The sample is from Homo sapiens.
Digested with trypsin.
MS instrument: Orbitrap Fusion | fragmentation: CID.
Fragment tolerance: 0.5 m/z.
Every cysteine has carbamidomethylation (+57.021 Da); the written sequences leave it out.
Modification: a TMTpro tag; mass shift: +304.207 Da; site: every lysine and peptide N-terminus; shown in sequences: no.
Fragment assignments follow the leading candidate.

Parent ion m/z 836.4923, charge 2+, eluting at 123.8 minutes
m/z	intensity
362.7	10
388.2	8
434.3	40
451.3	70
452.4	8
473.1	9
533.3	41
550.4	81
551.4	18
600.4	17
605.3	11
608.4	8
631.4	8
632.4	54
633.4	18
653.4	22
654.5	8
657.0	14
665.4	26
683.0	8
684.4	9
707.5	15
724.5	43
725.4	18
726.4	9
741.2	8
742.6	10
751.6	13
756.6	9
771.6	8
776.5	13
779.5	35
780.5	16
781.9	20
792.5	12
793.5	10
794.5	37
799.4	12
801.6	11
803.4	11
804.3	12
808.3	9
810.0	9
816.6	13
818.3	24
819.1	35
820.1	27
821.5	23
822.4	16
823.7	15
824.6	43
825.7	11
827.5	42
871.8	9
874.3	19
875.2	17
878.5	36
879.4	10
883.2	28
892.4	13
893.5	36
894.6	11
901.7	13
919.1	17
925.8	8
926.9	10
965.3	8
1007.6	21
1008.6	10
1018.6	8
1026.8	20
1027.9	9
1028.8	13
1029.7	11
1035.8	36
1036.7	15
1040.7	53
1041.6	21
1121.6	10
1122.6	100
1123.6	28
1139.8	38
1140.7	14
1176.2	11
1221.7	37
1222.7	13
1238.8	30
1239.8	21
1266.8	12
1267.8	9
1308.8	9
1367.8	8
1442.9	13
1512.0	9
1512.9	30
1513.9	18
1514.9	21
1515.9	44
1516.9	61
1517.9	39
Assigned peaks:
| m/z | ion |
|---|---|
| 451.3 | y1 +K |
| 550.4 | y2 +V |
| 665.4 | y3 +D |
| 794.5 | y4 +E |
| 893.5 | y5 +V |
| 1040.7 | y6 +F |
| 1139.8 | y7 +V |
| 1238.8 | y8 +V |
| 434.3 | b1 +E |
| 533.3 | b2 +V |
| 632.4 | b3 +V |
| 779.5 | b4 +F |
| 878.5 | b5 +V |
| 1007.6 | b6 +E |
| 1122.6 | b7 +D |
| 1221.7 | b8 +V |
| 776.5 | y4-H2O |
| 1121.6 | y7-H2O |
| 827.5 | precursor-H2O 2+ |
| 452.4 | y1 isotope |
| 551.4 | y2 isotope |
| 633.4 | b3 isotope |
| 780.5 | b4 isotope |
| 879.4 | b5 isotope |
| 894.6 | y5 isotope |
| 1008.6 | b6 isotope |
| 1041.6 | y6 isotope |
| 1123.6 | b7 isotope |
| 1140.7 | y7 isotope |
| 1222.7 | b8 isotope |
| 1239.8 | y8 isotope |
Proposed peptide: EVVFVEDVK - very strong, 99%
Modifications: only the fixed ones | Chemical formula: C65[13C]14H128N12[15N]4O22 | Theoretical neutral mass: 1670.9740 Da | Error: -2.4 ppm | Bond coverage: 8 of 8 | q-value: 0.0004 | Source protein: E3 ubiquitin-protein ligase UBR5 (UBR5, O95071) | Location: 655-663 | Species: Homo sapiens | Observed mass: 1670.970 Da | Order not fixed by the main ion series: none